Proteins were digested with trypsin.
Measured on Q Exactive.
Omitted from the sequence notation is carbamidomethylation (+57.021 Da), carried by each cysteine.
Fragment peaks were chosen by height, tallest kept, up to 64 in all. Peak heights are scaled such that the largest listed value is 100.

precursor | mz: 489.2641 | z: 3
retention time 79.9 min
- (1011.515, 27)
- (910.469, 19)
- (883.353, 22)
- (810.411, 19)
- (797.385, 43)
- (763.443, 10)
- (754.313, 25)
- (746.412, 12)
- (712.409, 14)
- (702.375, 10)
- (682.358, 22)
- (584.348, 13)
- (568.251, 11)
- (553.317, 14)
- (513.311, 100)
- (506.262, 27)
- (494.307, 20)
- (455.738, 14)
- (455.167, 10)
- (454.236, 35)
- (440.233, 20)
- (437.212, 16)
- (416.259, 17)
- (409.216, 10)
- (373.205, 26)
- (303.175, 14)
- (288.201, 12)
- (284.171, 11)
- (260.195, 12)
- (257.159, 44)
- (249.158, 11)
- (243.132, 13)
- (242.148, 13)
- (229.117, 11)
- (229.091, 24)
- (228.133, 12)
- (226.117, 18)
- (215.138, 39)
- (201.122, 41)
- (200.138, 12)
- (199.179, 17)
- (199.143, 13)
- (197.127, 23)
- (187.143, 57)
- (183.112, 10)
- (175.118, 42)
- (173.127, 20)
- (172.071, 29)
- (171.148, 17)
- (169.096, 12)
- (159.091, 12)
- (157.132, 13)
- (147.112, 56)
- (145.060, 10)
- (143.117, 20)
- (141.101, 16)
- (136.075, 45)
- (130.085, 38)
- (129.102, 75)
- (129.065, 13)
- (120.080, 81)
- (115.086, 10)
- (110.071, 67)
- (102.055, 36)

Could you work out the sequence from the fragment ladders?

Precursor record: m/z 489.2641 | charge 3+ | neutral mass 1464.770 Da.

Series: y; read from: C-terminus; start: water plus a proton (19.018):
y1 175.118: +156.100 = R
y2 303.175: +128.057 = Q
y3 440.233: +137.058 = H
y4 553.317: +113.084 = L/I
y5 682.358: +129.041 = E
y6 797.385: +115.027 = D
y7 910.469: +113.084 = L/I
y8 1011.515: +101.046 = T
Going from the last y ion to the whole peptide (MH+): 454.26 = unidentified residues

Beginning at a proton (1.007), read the b ions from the N-terminus:
b2 172.071: +171.064 = perhaps G + N (order unknown)
b3 229.091: +57.020 = G

From b 229.091, y 1011.515 and the neutral mass: 226.18 = a gap consistent with L/I + L/I

Putting the steps together: (171.064 Da)G(226.18 Da)TLDELHQR. This is not a full sequence. Any L could be I.

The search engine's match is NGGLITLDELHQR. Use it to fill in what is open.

171.064 = NG (calculated 171.064)
226.18 = LI (calculated 226.168)
Whole peptide: calculated 1464.768 Da, measured 1464.770.

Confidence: almost certain, 99%
Ions assigned:
- immonium H, 110.071
- y6, 797.385
- y1, 175.118
- immonium E, 102.055
- b2, 172.071
- y8, 1011.515
- y8++, 506.262
- b3, 229.091
- y5, 682.358
- y3, 440.233
- y7, 910.469
- y2, 303.175
- y4, 553.317
- y7++, 455.738
- GGL internal, 228.133
Probable second peptide in the scan: DLAHMADEAPQLR, charge 3, m/z 489.57; its peaks: b2 229.117, y2 288.201, y3 416.259, b4 437.212, y4 513.311, b5 568.251, y5 584.348, b7 754.313, b8 883.353